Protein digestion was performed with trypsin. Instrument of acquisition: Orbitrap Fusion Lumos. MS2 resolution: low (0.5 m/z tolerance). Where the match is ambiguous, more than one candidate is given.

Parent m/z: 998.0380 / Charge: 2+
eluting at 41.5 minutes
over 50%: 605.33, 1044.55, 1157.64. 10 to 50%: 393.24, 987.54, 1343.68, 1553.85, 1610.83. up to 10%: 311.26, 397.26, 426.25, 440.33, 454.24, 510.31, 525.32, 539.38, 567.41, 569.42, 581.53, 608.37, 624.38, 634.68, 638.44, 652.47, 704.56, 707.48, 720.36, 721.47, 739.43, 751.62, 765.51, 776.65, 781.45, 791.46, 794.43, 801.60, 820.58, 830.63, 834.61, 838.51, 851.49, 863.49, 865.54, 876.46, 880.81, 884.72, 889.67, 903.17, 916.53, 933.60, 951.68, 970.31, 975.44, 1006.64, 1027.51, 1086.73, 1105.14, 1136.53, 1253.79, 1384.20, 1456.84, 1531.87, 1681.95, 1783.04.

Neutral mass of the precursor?
Mass (neutral) 1994.061 Da, computed as (m/z − 1.00728) × 2.

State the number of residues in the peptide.
Residue count: 19.

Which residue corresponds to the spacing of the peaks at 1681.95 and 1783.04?
Spacing 101.09 -> threonine (T), residue mass 101.05.

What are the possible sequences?
VLTAGPLWLGPVADPDFAR
P(correct): 99%

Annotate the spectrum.
y3	393.24
b6	539.38
y5	605.33
a7	624.38
b7	652.47
y6	720.36
y7	791.46
b8-H2O	820.58
b8	838.51
b9-H2O	933.60
b9	951.68
y9	987.54
y10-NH3	1027.51
y10	1044.55
y11	1157.64
y12	1343.68
y13	1456.84
y14	1553.85
y15	1610.83
y16	1681.95
y17	1783.04

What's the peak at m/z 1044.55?
The ion y10 gives the peak at m/z 1044.55; it corresponds to the last 10 residues (GPVADPDFAR), charge 1+.

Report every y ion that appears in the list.
y3, y5, y6, y7, y9, y10, y11, y12, y13, y14, y15, y16 and y17.

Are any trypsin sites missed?
The peptide contains none.

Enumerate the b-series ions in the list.
b6, b7, b8 and b9.